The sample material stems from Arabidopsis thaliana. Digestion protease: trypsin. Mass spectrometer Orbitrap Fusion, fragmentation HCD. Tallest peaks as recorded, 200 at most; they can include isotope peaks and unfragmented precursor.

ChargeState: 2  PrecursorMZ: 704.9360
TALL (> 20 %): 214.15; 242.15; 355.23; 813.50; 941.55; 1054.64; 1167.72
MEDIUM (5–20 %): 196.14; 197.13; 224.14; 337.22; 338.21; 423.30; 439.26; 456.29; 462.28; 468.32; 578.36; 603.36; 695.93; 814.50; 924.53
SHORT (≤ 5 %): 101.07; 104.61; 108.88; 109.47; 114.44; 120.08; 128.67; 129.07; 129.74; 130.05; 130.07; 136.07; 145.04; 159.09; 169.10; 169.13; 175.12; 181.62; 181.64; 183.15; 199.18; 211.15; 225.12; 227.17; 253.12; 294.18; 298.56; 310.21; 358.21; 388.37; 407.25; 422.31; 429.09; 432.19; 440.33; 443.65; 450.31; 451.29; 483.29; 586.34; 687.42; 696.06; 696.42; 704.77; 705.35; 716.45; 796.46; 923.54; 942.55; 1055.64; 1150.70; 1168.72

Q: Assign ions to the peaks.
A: y1 +R at 175.12, y4 +PAI at 456.29, y5 +F at 603.36, y6 +L at 716.45, y7 +P at 813.50, y7^2 at 407.25, y8 +Q at 941.55, y9 +I at 1054.64, y10 +L at 1167.72, b2 +QI at 242.15, b3 +L at 355.23, b4 +I at 468.32, y4-NH3 at 439.26, y5-NH3 at 586.34, y7-NH3 at 796.46, y8-NH3 at 924.53, y10-NH3 at 1150.70, b2-H2O at 224.14, b2-NH3 at 225.12, b3-H2O at 337.22, b3-NH3 at 338.21, b4-H2O at 450.31, b4-NH3 at 451.29, b5-H2O at 578.36, a1 at 101.07, a2 at 214.15, precursor-H2O^2 at 695.93, precursor-NH3^2 at 696.42, internal PA at 169.10, internal PL-CO at 183.15, internal IL-CO at 199.18, internal PL at 211.15, internal IL at 227.17, internal PLF at 358.21, immonium F at 120.08, y7 13C at 814.50, y8 13C at 942.55, y9 13C at 1055.64, y10 13C at 1168.72

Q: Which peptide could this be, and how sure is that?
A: QILIQPLFPAIR
Match probability: 0.99

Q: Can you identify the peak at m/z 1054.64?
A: The ion y9 gives the peak at m/z 1054.64; it corresponds to the last 9 residues (IQPLFPAIR), charge 1+.